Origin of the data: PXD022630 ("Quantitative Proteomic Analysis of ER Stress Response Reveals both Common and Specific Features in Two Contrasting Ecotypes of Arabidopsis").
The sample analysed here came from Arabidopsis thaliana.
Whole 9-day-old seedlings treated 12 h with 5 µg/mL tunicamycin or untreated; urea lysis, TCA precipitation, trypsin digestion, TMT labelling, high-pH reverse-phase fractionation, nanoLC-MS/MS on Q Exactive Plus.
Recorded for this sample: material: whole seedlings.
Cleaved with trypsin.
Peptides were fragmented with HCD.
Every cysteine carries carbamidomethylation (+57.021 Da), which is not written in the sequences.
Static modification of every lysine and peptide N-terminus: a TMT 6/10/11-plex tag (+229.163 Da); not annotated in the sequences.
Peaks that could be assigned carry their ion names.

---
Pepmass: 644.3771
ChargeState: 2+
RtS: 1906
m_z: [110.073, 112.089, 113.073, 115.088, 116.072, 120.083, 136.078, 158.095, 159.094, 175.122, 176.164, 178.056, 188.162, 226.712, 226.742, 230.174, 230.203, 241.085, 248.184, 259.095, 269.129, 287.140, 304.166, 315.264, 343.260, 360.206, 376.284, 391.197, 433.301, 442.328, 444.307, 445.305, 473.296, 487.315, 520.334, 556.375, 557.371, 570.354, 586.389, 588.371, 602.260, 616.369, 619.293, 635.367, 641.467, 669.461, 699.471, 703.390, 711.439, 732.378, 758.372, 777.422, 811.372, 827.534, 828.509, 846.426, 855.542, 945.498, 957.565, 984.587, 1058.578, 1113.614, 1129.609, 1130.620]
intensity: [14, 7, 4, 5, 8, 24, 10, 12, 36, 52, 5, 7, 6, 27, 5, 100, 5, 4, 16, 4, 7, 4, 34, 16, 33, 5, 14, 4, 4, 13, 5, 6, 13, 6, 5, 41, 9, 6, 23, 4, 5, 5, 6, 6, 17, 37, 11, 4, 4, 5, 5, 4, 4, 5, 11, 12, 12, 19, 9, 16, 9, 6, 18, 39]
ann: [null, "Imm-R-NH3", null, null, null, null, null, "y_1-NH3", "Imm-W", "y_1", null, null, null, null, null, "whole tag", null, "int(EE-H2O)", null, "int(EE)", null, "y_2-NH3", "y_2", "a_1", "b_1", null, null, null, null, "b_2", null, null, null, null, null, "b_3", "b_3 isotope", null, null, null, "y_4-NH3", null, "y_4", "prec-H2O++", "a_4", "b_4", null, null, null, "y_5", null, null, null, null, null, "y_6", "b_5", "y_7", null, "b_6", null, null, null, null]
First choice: LVNIWEER 99%
Calculated monoisotopic mass: 1286.7186 Da | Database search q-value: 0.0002 | Residues whose order the peaks leave open: none